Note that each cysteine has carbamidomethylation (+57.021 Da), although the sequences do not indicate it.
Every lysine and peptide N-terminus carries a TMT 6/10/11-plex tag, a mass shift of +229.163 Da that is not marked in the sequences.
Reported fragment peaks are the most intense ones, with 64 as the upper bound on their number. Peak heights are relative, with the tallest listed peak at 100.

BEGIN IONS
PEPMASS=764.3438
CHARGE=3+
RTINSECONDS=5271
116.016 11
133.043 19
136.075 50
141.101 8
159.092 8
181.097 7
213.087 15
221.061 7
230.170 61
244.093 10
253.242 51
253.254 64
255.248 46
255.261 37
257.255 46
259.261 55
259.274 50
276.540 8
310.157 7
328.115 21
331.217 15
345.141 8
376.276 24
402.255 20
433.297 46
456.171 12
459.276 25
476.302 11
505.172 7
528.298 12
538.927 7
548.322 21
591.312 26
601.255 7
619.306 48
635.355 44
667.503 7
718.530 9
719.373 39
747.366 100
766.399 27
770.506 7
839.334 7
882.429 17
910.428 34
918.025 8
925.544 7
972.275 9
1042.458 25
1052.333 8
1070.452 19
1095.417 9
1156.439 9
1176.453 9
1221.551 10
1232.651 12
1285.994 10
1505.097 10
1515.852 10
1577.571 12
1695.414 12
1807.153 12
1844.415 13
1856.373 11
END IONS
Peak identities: {"376.276": "y1 +K", "433.297": "y2 +G", "548.322": "y3 +D", "635.355": "y4 +S", "766.399": "y5 +M", "1221.551": "y9", "331.217": "b1 +T", "402.255": "b2 +A", "459.276": "b3 +G", "619.306": "b4 +C", "747.366": "b5 +Q", "910.428": "b6 +Y", "1070.452": "b7 +C", "591.312": "a4", "719.373": "a5", "882.429": "a6", "1042.458": "a7", "328.115": "PDD internal", "456.171": "PDDQ internal", "133.043": "imm(C(cam))", "136.075": "imm(Y)", "230.170": "intact tag"}
Sequence: TAGCQYCPDDQMSDGK - 99%
Mods: only the fixed ones | Elemental formula: C87[13C]8H149N23[15N]2O34S3 | From protein: MRH domain-containing protein (MGAL_10B020092, A0A8B6GV17) | Position in protein: 167-182 | Measured neutral mass: 2290.010 Da | Order taken from the database: P8-Q11

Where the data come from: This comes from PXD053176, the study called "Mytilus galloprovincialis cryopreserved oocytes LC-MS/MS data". Sample origin: Mytilus galloprovincialis. Sample conditions: material: oocytes; multiplexed conditions: seawater control, DMSO 1.5 M, ethylene glycol 1.5 M, each cryoprotectant with flash freezing or monitored slow freezing; fraction: 2. The digest was prepared with trypsin. Instrument = LTQ Orbitrap Elite.